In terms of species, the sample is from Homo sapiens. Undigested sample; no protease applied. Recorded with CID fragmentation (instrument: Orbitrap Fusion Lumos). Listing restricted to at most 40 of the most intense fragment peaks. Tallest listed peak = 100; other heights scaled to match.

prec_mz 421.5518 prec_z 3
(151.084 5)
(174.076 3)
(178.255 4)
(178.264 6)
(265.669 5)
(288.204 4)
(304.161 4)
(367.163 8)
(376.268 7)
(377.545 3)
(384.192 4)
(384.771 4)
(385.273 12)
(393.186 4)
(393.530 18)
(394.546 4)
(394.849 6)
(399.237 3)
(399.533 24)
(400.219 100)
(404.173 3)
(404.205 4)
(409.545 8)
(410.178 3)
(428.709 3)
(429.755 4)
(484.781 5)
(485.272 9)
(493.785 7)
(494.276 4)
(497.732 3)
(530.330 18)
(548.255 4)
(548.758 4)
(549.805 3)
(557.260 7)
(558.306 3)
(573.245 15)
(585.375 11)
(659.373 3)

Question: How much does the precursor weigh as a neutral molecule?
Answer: 1261.634 Da, which is the difference m/z − 1.00728 multiplied by 3.

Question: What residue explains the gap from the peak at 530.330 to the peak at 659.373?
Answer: With a residue mass of 129.043, glutamate (E) matches the gap of 129.043.

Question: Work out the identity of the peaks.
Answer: y4²⁺ = 265.669, y2 = 288.204, b6²⁺ = 367.163, y3-H2O = 399.237, y3-NH3 = 400.219, y7²⁺ = 429.755, y8-H2O²⁺ = 484.781, y8-NH3²⁺ = 485.272, y8²⁺ = 493.785, y4 = 530.330, y9²⁺ = 558.306, y5 = 659.373

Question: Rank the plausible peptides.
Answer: M[Oxidation]EQKAELERL (confidence 99%)

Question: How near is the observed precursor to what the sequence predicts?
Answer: Calculated m/z: 421.5518; error: -0.1 ppm.

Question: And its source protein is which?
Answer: Myosin-9 (MYH9, P35579), residues 1489 to 1498.

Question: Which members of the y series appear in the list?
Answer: y2, y4, y5, y7, y8 and y9.

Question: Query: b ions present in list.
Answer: b6.